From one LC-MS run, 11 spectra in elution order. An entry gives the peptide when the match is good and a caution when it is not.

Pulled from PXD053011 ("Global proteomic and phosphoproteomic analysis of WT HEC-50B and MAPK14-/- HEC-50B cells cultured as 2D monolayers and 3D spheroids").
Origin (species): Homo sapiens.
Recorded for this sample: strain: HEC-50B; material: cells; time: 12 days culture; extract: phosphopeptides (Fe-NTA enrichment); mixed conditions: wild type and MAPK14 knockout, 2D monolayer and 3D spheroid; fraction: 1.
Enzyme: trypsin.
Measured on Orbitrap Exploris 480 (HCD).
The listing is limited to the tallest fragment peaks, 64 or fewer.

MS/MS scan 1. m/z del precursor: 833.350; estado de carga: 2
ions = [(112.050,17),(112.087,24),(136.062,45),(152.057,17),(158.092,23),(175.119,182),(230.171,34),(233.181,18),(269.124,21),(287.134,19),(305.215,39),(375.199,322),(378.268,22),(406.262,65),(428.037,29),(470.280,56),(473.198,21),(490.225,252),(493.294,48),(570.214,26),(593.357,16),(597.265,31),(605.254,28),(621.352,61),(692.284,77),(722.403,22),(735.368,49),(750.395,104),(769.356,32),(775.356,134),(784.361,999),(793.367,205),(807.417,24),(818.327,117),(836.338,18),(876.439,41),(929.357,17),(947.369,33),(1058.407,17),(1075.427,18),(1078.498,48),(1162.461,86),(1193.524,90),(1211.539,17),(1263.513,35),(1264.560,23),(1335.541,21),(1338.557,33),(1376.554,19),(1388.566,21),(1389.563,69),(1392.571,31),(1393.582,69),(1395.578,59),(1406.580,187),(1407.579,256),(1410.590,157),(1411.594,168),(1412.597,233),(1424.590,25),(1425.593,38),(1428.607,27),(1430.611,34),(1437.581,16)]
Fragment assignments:
- y1, 175.119
- y3, 375.199
- y4, 490.225
- y5, 605.254
- y6, 692.284
- b1, 406.262
- b2, 493.294
- b3, 621.352
- b4, 750.395
- b5, 807.417
- y1-NH3, 158.092
- y2-NH3, 287.134
- y4-NH3, 473.198
- y8-H3PO4, 818.327
- y9-H3PO4, 947.369
- y10-H3PO4, 1075.427
- y11-H3PO4, 1162.461
- b6-H3PO4, 876.439
- b8-H3PO4, 1078.498
- b9-H3PO4, 1193.524
- b10-H3PO4, 1264.560
- a1, 378.268
- a3, 593.357
- a4, 722.403
- precursor-H3PO4 2+, 784.361
- immonium R-NH3, 112.087
- cleaved tag, 305.215
Possible sequences:
  (tmtpro)-TSQEGS(ph)SDDAER | 0.98
Calculated monoisotopic mass: 1664.6851 Da
Bonds covered: 10 of 11
Source protein: Transcriptional regulator ATRX (ATRX, P46100)
Stretches of unproven order: A10-E11

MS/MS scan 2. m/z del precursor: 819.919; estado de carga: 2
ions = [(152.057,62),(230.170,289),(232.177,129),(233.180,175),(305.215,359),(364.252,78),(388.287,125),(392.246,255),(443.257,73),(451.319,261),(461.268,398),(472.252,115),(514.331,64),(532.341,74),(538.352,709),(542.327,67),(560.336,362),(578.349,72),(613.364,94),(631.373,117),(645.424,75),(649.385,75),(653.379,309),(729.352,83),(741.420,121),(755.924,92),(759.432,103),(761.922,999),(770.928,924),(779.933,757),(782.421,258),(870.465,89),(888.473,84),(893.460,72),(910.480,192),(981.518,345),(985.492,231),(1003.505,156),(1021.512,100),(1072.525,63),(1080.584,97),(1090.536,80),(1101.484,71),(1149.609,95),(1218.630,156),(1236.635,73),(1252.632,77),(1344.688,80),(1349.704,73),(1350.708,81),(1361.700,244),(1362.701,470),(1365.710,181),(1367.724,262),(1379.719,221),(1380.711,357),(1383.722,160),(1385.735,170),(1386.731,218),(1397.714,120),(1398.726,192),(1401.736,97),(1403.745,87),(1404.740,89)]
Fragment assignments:
- y1, 451.319
- y2, 538.352
- y3, 653.379
- y4, 782.421
- y5, 910.480
- y6, 981.518
- y7, 1080.584
- b1, 392.246
- b4, 729.352
- b7, 1101.484
- y5-NH3, 893.460
- y8-H3PO4, 1149.609
- b2-H3PO4, 461.268
- b3-H3PO4, 560.336
- b4-H3PO4, 631.373
- b5-H3PO4, 759.432
- b6-H3PO4, 888.473
- b7-H3PO4, 1003.505
- b8-H3PO4, 1090.536
- a1, 364.252
- precursor-H3PO4 2+, 770.928
- cleaved tag, 305.215
Possible sequences:
  (tmtpro)-SS(ph)VAQEDSK(tmtpro) | 0.99
Calculated monoisotopic mass: 1637.8159 Da
Bonds covered: 8 of 8
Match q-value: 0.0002
Source protein: Pleckstrin homology domain-containing family G member 3 (PLEKHG3, A1L390)
Stretches of unproven order: none

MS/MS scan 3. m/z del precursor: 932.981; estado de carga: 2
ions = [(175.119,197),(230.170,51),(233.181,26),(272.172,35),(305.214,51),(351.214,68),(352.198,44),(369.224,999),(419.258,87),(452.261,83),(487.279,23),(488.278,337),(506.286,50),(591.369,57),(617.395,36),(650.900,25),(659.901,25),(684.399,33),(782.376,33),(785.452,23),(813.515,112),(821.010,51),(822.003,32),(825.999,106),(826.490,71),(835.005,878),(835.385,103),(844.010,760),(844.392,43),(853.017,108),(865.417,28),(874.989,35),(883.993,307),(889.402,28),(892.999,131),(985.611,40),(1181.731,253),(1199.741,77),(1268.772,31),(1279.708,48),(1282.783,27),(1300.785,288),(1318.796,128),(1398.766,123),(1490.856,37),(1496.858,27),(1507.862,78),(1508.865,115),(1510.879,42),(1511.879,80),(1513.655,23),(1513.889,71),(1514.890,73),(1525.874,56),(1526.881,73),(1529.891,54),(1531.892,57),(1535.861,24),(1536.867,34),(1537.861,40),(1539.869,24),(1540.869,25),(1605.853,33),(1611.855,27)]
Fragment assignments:
- y1, 175.119
- y2, 272.172
- y3, 369.224
- y8, 1279.708
- b1, 419.258
- b4, 782.376
- y3-H2O, 351.214
- y3-NH3, 352.198
- y4-H3PO4, 452.261
- y6-H3PO4, 985.611
- y8-H3PO4, 1181.731
- y8-H3PO4 2+, 591.369
- b2-H3PO4, 488.278
- b4-H3PO4, 684.399
- b5-H3PO4, 785.452
- b5-H2O, 865.417
- b7-H3PO4, 1398.766
- precursor-H3PO4 2+, 883.993
- cleaved tag, 305.214
Possible sequences:
  (tmtpro)-NS(ph)PVTK(tmtpro)T(ph)PPR | 0.99
Calculated monoisotopic mass: 1863.9506 Da
Bonds covered: 6 of 9
Source protein: Eukaryotic translation initiation factor 4E-binding protein 1 (EIF4EBP1, Q13541)
Stretches of unproven order: P3-V4, T5-T7

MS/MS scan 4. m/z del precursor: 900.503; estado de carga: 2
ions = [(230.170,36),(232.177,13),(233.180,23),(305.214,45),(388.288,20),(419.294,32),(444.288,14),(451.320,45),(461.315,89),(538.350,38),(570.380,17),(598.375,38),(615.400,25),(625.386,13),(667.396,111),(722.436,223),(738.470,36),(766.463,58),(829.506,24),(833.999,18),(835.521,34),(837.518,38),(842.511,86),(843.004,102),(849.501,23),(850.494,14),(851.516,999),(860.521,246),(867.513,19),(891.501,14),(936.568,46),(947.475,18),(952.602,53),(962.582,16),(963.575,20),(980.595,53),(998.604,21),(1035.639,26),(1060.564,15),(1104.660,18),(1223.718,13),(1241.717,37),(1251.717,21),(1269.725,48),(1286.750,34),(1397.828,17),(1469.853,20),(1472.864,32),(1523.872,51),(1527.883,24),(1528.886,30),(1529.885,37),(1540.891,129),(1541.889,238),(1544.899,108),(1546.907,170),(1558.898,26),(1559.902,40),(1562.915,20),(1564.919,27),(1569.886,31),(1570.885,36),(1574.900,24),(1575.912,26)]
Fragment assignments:
- y1, 451.320
- y2, 538.350
- y3, 625.386
- y4, 722.436
- y5, 835.521
- y6, 936.568
- y7, 1035.639
- b1, 461.315
- b2, 598.375
- y8-H3PO4, 1104.660
- y9-H3PO4, 1241.717
- b3-H3PO4, 667.396
- b4-H3PO4, 766.463
- b5-H3PO4, 867.513
- b5-H2O, 947.475
- b6-H3PO4, 980.595
- b6-H2O, 1060.564
- b9-H3PO4, 1251.717
- a2, 570.380
- precursor-H3PO4 2+, 851.516
- precursor-H2O 2+, 891.501
- cleaved tag, 305.214
Possible sequences:
  (tmtpro)-RHS(ph)VTLPSSK(tmtpro) | 0.99
Calculated monoisotopic mass: 1798.9952 Da
Bonds covered: 9 of 9
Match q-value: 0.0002
Source protein: mRNA decay activator protein ZFP36L1 (ZFP36L1, Q07352)
Stretches of unproven order: none

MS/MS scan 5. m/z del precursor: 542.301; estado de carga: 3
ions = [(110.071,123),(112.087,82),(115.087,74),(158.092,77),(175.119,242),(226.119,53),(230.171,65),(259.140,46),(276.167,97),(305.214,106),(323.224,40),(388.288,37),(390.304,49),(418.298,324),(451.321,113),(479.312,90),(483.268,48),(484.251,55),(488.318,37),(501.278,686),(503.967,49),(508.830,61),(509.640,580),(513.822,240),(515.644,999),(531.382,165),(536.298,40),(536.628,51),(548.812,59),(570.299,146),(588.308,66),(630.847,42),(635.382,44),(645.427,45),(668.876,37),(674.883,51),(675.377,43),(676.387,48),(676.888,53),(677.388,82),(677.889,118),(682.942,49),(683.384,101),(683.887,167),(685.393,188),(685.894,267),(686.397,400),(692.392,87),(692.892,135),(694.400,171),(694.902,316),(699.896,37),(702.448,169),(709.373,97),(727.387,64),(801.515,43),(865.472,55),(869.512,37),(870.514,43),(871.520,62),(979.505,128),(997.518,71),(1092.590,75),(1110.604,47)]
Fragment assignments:
- y1, 175.119
- y2, 276.167
- y4, 501.278
- b1, 418.298
- b2, 531.382
- b3, 645.427
- b4, 702.448
- b5, 801.515
- b6 2+, 479.312
- y1-NH3, 158.092
- y2-NH3, 259.140
- y4-H2O, 483.268
- y4-NH3, 484.251
- y5-H3PO4, 570.299
- b7-H3PO4 2+, 513.822
- a1, 390.304
- precursor-H3PO4 3+, 509.640
- precursor-H2O 3+, 536.298
- precursor-NH3 3+, 536.628
- immonium R-NH3, 112.087
- cleaved tag, 305.214
Possible sequences:
  (tmtpro)-LINGVRS(ph)PQTR | 0.99
Calculated monoisotopic mass: 1623.8782 Da
Bonds covered: 9 of 10
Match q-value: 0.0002
Source protein: La-related protein 4B (LARP4B, Q92615)
Stretches of unproven order: P8-Q9

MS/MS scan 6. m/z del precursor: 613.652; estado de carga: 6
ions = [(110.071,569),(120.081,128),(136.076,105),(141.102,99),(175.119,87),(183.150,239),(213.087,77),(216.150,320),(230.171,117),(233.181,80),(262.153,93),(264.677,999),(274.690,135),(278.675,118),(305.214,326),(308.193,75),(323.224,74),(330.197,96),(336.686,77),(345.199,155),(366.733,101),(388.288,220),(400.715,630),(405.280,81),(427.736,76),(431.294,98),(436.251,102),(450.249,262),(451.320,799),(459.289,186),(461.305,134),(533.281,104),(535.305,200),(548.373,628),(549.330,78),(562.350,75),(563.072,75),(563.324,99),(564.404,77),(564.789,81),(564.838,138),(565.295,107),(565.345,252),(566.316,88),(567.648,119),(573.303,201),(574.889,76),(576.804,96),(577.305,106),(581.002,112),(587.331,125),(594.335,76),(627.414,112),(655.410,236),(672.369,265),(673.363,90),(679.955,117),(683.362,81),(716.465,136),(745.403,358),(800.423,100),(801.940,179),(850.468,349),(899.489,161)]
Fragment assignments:
- y1, 451.320
- y2, 548.373
- y2 2+, 274.690
- y4, 716.465
- y5 2+, 574.889
- y7 2+, 679.955
- b2, 535.305
- b3, 672.369
- b3 2+, 336.686
- b4, 800.423
- b4 2+, 400.715
- b5, 899.489
- b5 2+, 450.249
- b7-H3PO4 2+, 533.281
- b8-H3PO4 2+, 576.804
- immonium H, 110.071
- cleaved tag, 305.214
- b8-H3PO4 2+ iso1, 577.305
Possible sequences:
  (tmtpro)-TEHQVPS(ph)SVSS(ph)PDDAMVSPLK(tmtpro)PAPK(tmtpro) | 0.35
  (tmtpro)-TEHQVPSS(ph)VSS(ph)PDDAMVSPLK(tmtpro)PAPK(tmtpro) | 0.15
  (tmtpro)-TEHQVPS(ph)SVSSPDDAMVS(ph)PLK(tmtpro)PAPK(tmtpro) | 0.10
  (tmtpro)-TEHQVPS(ph)SVS(ph)SPDDAMVSPLK(tmtpro)PAPK(tmtpro) | 0.10
Same sequence; the site is what is uncertain.

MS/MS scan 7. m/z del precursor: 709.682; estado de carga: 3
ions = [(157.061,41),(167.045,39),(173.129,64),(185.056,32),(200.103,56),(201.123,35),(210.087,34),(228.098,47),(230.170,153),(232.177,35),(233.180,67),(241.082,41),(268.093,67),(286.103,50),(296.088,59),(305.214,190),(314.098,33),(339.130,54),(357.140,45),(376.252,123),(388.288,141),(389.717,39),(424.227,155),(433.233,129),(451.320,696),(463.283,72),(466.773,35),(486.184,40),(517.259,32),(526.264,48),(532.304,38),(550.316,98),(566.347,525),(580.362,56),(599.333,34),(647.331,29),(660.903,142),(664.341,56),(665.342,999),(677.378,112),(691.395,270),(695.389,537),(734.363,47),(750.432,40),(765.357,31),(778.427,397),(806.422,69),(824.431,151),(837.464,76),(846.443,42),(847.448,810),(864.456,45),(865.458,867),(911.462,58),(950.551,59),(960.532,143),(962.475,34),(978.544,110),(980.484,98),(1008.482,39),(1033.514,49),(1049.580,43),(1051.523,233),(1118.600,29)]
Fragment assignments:
- y1, 451.320
- y2, 566.347
- y3, 695.389
- y4, 824.431
- y5, 911.462
- b1, 376.252
- b2, 463.283
- b3, 550.316
- b4, 665.342
- b5, 778.427
- b6, 865.458
- b7, 978.544
- b8, 1049.580
- y3-H2O, 677.378
- y4-H2O, 806.422
- y6-H3PO4, 980.484
- y7-H3PO4, 1051.523
- y7-H3PO4 2+, 526.264
- b3-H2O, 532.304
- b4-H2O, 647.331
- b6-H2O, 847.448
- b7-H2O, 960.532
- b9-H3PO4, 1118.600
- a5, 750.432
- a6, 837.464
- a7, 950.551
- int LS-CO, 173.129
- int LS, 201.123
- cleaved tag, 305.214
Possible sequences:
  (tmtpro)-ASSDLSIAS(ph)SEEDK(tmtpro) | 0.98
Calculated monoisotopic mass: 2126.0277 Da
Bonds covered: 13 of 13
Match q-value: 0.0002
Source protein: STE20-like serine/threonine-protein kinase (SLK, Q9H2G2)
Stretches of unproven order: none

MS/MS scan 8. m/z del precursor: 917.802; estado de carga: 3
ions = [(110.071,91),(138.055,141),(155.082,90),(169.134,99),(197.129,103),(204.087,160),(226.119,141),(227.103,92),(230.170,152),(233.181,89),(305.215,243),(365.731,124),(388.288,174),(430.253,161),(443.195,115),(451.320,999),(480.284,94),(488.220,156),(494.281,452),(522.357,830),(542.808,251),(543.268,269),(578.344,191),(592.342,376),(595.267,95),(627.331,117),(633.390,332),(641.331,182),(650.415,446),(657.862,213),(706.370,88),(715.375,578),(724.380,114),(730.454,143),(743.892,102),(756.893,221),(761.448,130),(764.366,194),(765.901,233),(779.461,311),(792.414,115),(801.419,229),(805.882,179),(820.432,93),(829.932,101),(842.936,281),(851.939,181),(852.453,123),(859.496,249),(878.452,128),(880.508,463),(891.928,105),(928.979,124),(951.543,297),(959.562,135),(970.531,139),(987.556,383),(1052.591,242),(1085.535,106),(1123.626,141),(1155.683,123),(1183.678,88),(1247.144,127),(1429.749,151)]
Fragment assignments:
- y1, 451.320
- y2, 522.357
- y3, 650.415
- y4, 779.461
- y5, 880.508
- y6, 951.543
- y7, 1052.591
- y8, 1123.626
- b6, 1085.535
- b6 2+, 543.268
- b8 2+, 641.331
- b10 2+, 764.366
- y3-NH3, 633.390
- y4-H2O, 761.448
- b4-H3PO4, 730.454
- b4-H3PO4 2+, 365.731
- b5-H3PO4, 859.496
- b5-H3PO4 2+, 430.253
- b6-H3PO4, 987.556
- b6-H3PO4 2+, 494.281
- b7-H3PO4 2+, 542.808
- b8-H3PO4, 1183.678
- b8-H3PO4 2+, 592.342
- b9-H3PO4 2+, 657.862
- b10-H3PO4, 1429.749
- b10-H3PO4 2+, 715.375
- b11-H3PO4 2+, 765.901
- b11-H2O 2+, 805.882
- b12-H3PO4 2+, 801.419
- b13-H3PO4 2+, 851.939
- b13-H2O 2+, 891.928
- int PV-CO, 169.134
- int PV, 197.129
- int QP, 226.119
- int PVMD, 443.195
- cleaved tag, 305.215
Possible sequences:
  (tmtpro)-RSLS(ph)EQPVMDTATATEQAK(tmtpro) | 0.75
  (tmtpro)-RS(ph)LSEQPVMDTATATEQAK(tmtpro) | 0.25
Same sequence; the site is what is uncertain.
Source protein: Negative elongation factor E (NELFE, P18615)

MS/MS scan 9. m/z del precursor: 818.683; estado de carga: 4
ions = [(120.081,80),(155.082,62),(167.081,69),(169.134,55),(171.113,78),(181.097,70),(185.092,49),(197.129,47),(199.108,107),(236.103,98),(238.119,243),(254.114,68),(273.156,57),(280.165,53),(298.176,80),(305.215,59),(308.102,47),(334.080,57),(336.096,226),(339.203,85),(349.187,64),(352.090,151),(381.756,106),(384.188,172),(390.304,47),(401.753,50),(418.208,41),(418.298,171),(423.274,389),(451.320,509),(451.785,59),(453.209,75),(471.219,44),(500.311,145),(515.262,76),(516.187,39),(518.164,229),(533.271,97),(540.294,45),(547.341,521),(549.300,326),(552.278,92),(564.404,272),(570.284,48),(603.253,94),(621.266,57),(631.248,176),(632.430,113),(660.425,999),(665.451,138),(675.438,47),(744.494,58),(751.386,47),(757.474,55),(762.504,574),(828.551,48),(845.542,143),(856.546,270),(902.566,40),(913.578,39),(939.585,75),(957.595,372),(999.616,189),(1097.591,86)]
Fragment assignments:
- y1, 451.320
- y2, 564.404
- y3, 665.451
- y4, 762.504
- y4 2+, 381.756
- y7, 1097.591
- y7 2+, 549.300
- b1, 418.298
- b2, 547.341
- b3, 660.425
- b4, 757.474
- b5, 856.546
- b6, 957.595
- y4-H2O, 744.494
- y5-H3PO4, 845.542
- y5-H3PO4 2+, 423.274
- y6-H3PO4, 902.566
- y6-H3PO4 2+, 451.785
- y7-H3PO4, 999.616
- y7-H3PO4 2+, 500.311
- y7-H2O 2+, 540.294
- b6-H2O, 939.585
- a1, 390.304
- a3, 632.430
- a5, 828.551
- int PG, 155.082
- int PS-H2O, 167.081
- int PV-CO, 169.134
- int TP-CO, 171.113
- int TP-H2O, 181.097
- int PS, 185.092
- int PV, 197.129
- int TP, 199.108
- int PVT-H2O, 280.165
- int PVT, 298.176
- int PSS(ph)-H2O, 334.080
- int PGT(ph), 336.096
- int PSS(ph), 352.090
- int PTGQ, 384.188
- int PTGQS, 471.219
- int PTGQSV, 570.284
- cleaved tag, 305.215
Possible sequences:
  (tmtpro)-IEIPVTPTGQSVPSS(ph)PSIPGT(ph)PTLK(tmtpro) | 0.55
  (tmtpro)-IEIPVTPTGQS(ph)VPSSPSIPGT(ph)PTLK(tmtpro) | 0.15
  (tmtpro)-IEIPVTPTGQSVPSSPS(ph)IPGT(ph)PTLK(tmtpro) | 0.10
  (tmtpro)-IEIPVTPTGQSVPS(ph)SPSIPGT(ph)PTLK(tmtpro) | 0.10
Same sequence; the site is what is uncertain.
Source protein: mRNA (2'-O-methyladenosine-N(6)-)-methyltransferase (PCIF1, Q9H4Z3)

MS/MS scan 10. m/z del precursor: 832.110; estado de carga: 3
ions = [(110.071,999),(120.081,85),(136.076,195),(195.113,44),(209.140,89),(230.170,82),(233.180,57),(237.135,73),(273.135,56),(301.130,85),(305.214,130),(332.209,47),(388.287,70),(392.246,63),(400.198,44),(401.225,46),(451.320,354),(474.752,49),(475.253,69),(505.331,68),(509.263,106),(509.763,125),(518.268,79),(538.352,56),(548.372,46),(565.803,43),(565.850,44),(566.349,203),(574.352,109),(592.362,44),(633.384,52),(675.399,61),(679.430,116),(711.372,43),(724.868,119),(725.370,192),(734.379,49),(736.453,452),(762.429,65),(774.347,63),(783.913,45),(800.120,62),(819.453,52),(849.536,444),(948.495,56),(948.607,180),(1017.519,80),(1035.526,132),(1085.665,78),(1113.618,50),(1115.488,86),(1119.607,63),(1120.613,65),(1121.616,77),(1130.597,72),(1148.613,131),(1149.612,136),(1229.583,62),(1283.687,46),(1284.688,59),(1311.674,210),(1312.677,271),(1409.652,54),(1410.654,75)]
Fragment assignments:
- y1, 451.320
- y2, 566.349
- y3, 679.430
- y4, 736.453
- y5, 849.536
- y6, 948.607
- y7, 1085.665
- b1, 392.246
- b2, 505.331
- b3, 592.362
- b10, 1409.652
- b3-H2O, 574.352
- b4-H2O, 675.399
- b5-H3PO4, 762.429
- b6-H3PO4, 819.453
- b7-H3PO4, 948.495
- b8-H3PO4, 1035.526
- b8-H2O, 1115.488
- b9-H3PO4, 1148.613
- b10-H3PO4, 1311.674
- b11-H3PO4 2+, 724.868
- int HV-CO, 209.140
- int HV, 237.135
- int YH-CO, 273.135
- int YH, 301.130
- int YHV, 400.198
- immonium H, 110.071
- immonium Y, 136.076
- cleaved tag, 305.214
- b11-H3PO4 2+ iso1, 725.370
- b9-H3PO4 iso1, 1149.612
- b10-H3PO4 iso1, 1312.677
- b10 iso1, 1410.654
Possible sequences:
  (tmtpro)-SLSTS(ph)GESLYHVLGLDK(tmtpro) | 0.50
  (tmtpro)-SLST(ph)SGESLYHVLGLDK(tmtpro) | 0.40
  (tmtpro)-SLS(ph)TSGESLYHVLGLDK(tmtpro) | 0.10
Same sequence; the site is what is uncertain.
Source protein: DnaJ homolog subfamily C member 5 (DNAJC5, Q9H3Z4)

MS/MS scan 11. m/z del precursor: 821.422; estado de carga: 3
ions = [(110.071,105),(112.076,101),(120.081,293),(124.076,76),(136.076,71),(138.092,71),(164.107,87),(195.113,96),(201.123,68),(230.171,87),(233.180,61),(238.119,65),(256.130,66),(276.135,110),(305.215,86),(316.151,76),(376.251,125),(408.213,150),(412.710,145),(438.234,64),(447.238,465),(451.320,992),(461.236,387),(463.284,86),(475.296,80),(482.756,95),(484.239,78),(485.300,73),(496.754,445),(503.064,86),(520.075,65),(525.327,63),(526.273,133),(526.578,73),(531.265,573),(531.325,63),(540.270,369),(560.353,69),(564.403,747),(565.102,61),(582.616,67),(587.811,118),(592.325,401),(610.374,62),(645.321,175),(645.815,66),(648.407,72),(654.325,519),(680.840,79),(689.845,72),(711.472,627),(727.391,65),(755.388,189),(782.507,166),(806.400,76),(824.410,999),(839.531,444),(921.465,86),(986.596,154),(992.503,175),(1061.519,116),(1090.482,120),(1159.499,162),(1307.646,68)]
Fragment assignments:
- y1, 451.320
- y2, 564.403
- y3, 711.472
- y4, 782.507
- y5, 839.531
- y6, 986.596
- b1, 376.251
- b2, 463.284
- b3, 592.325
- b4, 755.388
- b7, 1090.482
- b5-H3PO4, 824.410
- b6-H3PO4, 921.465
- b7-H3PO4, 992.503
- b8-H2O, 1159.499
- b10-H3PO4, 1307.646
- a4, 727.391
- int SL, 201.123
- int PAS-H2O, 238.119
- int PAS, 256.130
- int AFG, 276.135
- int SLD, 316.151
- int PASLD, 484.239
- immonium F, 120.081
- immonium Y, 136.076
- cleaved tag, 305.215
Possible sequences:
  (tmtpro)-ASEYS(ph)PASLDAFGAFLK(tmtpro) | 0.99
Calculated monoisotopic mass: 2461.2427 Da
Bonds covered: 11 of 16
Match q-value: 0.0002
Source protein: Zinc finger protein with KRAB and SCAN domains 1 (ZKSCAN1, P17029)
Stretches of unproven order: S5-A7, S8-A11